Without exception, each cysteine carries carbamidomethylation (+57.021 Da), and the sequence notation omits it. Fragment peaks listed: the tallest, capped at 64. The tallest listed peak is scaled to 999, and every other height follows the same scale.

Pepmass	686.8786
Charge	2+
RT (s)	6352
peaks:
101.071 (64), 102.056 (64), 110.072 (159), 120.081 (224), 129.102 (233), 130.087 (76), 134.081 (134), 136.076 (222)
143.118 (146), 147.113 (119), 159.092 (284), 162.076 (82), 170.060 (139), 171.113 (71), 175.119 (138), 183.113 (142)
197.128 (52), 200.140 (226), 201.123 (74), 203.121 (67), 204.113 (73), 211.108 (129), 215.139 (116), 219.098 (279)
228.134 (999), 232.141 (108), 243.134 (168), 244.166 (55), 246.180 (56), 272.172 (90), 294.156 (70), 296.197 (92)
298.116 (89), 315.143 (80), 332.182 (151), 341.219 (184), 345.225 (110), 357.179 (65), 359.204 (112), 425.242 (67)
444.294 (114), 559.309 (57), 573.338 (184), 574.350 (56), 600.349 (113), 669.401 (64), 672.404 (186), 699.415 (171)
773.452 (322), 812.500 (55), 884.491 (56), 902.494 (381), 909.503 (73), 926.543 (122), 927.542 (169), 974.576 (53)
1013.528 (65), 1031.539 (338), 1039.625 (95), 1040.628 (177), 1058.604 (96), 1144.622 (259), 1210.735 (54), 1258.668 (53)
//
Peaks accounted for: 175.12 y1; 232.14 y2; 345.23 y3; 444.29 y4; 573.34 y5; 672.40 y6; 773.45 y7; 902.49 y8; 1031.54 y9; 1144.62 y10; 1258.67 y11; 228.13 b2; 341.22 b3; 884.49 y8-18; 1013.53 y9-18; 211.11 b2-17; 200.14 a2; 143.12 internal-LG-28; 171.11 internal-LG; 183.11 internal-TV-18; 201.12 internal-TV; 215.14 internal-LE-28; 243.13 internal-LE; 357.18 internal-NLE; 102.06 immonium E
Proposed peptide: INLEETVEVLGR with an M+1 precursor
Chance of being right: 90%
Matched intensity: 51%; Bond coverage: 11 of 11; Residues the ladder does not order: none

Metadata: Sample origin: Nematostella vectensis. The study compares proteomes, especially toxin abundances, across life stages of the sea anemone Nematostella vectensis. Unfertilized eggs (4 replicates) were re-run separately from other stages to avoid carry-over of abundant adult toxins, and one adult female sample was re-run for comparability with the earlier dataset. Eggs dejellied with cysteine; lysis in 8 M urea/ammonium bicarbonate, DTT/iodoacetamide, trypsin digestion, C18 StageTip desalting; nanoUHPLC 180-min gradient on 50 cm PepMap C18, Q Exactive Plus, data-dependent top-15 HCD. Peptides were produced with trypsin as the protease. The method of fragmentation was HCD.